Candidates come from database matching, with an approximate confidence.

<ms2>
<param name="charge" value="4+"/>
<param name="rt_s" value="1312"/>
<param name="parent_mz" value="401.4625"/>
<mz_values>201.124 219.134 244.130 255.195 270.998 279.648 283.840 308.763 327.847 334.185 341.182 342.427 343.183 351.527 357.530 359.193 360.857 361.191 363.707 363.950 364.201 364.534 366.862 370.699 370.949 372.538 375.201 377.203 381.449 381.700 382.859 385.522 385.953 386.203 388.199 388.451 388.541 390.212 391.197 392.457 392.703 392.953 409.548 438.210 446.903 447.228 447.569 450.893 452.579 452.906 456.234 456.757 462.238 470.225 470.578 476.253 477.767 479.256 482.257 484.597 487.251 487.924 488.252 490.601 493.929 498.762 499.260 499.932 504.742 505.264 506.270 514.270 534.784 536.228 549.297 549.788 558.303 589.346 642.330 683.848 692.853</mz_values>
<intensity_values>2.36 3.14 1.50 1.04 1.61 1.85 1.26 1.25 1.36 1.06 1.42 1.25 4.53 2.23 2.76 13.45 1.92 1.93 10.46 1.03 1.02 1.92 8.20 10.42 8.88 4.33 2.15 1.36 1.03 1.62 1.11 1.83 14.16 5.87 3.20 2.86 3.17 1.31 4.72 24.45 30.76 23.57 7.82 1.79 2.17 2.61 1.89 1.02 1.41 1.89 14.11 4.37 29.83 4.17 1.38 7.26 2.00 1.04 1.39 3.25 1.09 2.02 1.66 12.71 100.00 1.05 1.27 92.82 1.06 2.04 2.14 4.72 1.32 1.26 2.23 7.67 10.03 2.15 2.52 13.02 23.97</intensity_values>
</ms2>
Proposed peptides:
* SAHKGFKGVDAQGTLS: 99%
Chemical formula: C69H111N21O23
Mass error: +2.9 ppm
Cleavages seen: 8 of 15
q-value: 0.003
Stretches of unproven order: S1-A2, H3-V9
Assignments: [(201.124, "y2-H2O+"), (219.134, "y2+"), (343.183, "b10+++"), (359.193, "y4-H2O+"), (366.862, "b11+++"), (377.203, "y4+"), (390.212, "internal GFKG"), (409.548, "b12+++"), (456.757, "b9++"), (462.238, "b14+++"), (479.256, "y10-H2O++"), (482.257, "y14+++"), (487.251, "y5-H2O+"), (499.932, "b15+++"), (505.264, "y5+"), (514.270, "b10++"), (549.788, "b11++"), (642.330, "b13++"), (683.848, "b14-H2O++"), (692.853, "b14++")]

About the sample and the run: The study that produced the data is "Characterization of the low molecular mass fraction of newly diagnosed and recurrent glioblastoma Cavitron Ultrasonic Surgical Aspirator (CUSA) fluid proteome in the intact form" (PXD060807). The sample comes from Homo sapiens. Conditions of this sample: material: CUSA fluid from 5-ALA negative periphery; clinical group: recurrent glioblastoma; extract: <10 kDa filtrate, intact peptides (FASP); pooling: pooled across patients. Proteolytic digestion was not part of the sample preparation. Measured on LTQ Orbitrap Elite.